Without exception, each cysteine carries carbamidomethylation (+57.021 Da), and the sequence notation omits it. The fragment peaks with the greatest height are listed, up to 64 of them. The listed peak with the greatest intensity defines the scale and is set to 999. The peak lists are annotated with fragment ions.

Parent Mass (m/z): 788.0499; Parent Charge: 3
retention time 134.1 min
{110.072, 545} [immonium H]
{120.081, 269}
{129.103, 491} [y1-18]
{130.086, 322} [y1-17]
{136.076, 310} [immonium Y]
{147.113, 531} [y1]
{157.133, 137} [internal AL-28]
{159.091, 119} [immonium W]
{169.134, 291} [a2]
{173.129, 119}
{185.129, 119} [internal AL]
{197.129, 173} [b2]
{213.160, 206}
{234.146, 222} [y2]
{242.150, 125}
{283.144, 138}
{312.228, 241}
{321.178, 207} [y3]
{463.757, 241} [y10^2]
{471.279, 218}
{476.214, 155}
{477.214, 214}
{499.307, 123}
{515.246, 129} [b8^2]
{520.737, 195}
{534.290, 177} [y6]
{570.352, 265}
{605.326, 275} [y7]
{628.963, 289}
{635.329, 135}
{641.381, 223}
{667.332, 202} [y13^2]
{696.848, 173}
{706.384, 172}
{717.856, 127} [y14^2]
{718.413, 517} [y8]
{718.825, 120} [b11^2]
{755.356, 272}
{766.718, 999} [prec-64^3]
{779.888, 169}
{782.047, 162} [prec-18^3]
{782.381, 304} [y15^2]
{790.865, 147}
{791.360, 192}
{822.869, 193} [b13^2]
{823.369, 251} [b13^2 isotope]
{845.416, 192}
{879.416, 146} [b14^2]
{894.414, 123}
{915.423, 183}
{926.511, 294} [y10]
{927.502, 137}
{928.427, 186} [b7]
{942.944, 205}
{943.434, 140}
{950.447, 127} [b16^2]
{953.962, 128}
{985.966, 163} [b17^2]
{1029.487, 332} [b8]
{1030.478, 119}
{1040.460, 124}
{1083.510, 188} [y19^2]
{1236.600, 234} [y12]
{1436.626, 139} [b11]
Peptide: PVMERWETPYM(+15.99)HALAAAASSK [99%]
Formula: C104H160N28O31S2
Calculated mass: 2361.1246 Da
Backbone bonds with an ion: 14 of 20
Organism: Homo sapiens
Precursor neutral mass: 2361.128 Da
Order not fixed by the main ion series: P1-V2, M3-W6, Y10-M11, H12-A13

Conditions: Source species: Homo sapiens. Sample details: method: Q Exactive, LC-MS/MS. The digesting enzyme was trypsin. The fragments were produced by HCD.